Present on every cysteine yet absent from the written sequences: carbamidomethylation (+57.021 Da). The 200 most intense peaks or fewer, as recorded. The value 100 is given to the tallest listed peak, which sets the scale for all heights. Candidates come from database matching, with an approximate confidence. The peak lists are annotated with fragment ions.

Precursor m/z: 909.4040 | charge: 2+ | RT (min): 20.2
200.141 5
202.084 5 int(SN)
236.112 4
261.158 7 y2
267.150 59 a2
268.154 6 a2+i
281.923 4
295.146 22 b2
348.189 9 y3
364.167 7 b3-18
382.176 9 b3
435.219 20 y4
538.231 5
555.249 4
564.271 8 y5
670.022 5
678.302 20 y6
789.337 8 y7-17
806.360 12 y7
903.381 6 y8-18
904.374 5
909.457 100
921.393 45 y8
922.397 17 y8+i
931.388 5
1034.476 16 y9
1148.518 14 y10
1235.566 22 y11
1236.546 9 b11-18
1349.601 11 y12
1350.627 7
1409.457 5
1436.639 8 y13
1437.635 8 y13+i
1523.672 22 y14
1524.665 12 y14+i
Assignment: FFSSNSNIDQNESSNK
Estimated confidence: very strong, 99%
Elemental formula: C75H112N22O31
Calculated monoisotopic mass: 1816.7864 Da
Bonds covered: 13 of 15

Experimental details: Conditions of this sample: organism: Plasmodium falciparum; strain: NF54; extract: streptavidin pull-down of biotinylated proteins; method: nanoLC-MS/MS Orbitrap Exploris 480 DDA positive mode. Proteolysis: trypsin. Fragmentation method: HCD.